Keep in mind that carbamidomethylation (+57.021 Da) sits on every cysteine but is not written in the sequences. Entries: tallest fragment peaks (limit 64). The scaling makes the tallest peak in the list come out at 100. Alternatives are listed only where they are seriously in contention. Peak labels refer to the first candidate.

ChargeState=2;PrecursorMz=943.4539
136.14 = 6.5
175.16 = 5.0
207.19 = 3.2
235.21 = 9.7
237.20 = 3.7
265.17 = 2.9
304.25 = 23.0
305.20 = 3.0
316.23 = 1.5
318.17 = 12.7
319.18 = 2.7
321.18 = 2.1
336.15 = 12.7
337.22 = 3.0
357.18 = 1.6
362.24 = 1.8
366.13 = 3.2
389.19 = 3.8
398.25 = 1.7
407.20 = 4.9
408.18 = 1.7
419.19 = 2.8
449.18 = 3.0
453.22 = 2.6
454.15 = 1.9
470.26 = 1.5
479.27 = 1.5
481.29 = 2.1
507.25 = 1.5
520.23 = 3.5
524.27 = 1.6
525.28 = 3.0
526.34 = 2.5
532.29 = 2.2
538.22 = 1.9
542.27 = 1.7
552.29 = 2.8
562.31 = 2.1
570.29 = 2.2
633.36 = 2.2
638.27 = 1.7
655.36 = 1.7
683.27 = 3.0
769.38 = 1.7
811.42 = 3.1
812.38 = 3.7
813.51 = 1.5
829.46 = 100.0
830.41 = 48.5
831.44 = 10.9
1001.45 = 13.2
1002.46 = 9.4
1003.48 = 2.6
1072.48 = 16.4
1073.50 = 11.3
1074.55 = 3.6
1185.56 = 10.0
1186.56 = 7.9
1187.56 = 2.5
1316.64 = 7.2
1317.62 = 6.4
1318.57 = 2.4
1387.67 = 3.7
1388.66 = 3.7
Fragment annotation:
175.16 y1 +R
304.25 y2 +E
419.19 y3 +D
532.29 y4 +L
829.46 y7 +PSI
1001.45 y9 +GD
1072.48 y10 +A
1185.56 y11 +L
1316.64 y12 +M
1387.67 y13 +A
235.21 b2 +YA
336.15 b3 +T
570.29 b5 +YA
811.42 y7-H2O
812.38 y7-NH3
318.17 b3-H2O
481.29 b4-H2O
552.29 b5-H2O
683.27 b6-H2O
207.19 a2
813.51 y7-NH3 isotope
830.41 y7 isotope
1002.46 y9 isotope
1073.50 y10 isotope
1186.56 y11 isotope
1317.62 y12 isotope
1388.66 y13 isotope
Ranked matches:
* YATYAMLAGDPSILDER | very high
Molecular formula: C83H128N20O28S
Calculated mass: 1884.8928 Da
Mass error: +0.3 ppm
Bonds covered: 12 of 16
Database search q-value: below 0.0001
Protein match: Allophycocyanin, beta subunit (Tery_3649, Q10YG1)
Measured neutral mass: 1884.893 Da

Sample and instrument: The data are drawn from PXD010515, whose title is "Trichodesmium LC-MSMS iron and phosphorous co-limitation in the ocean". The sample analysed here came from Trichodesmium erythraeum IMS101. Conditions of this sample: strain: IMS101. The proteins underwent trypsin digestion. MS/MS acquired on Orbitrap Fusion. Fragments were measured at unit resolution, so match them within 0.5 m/z.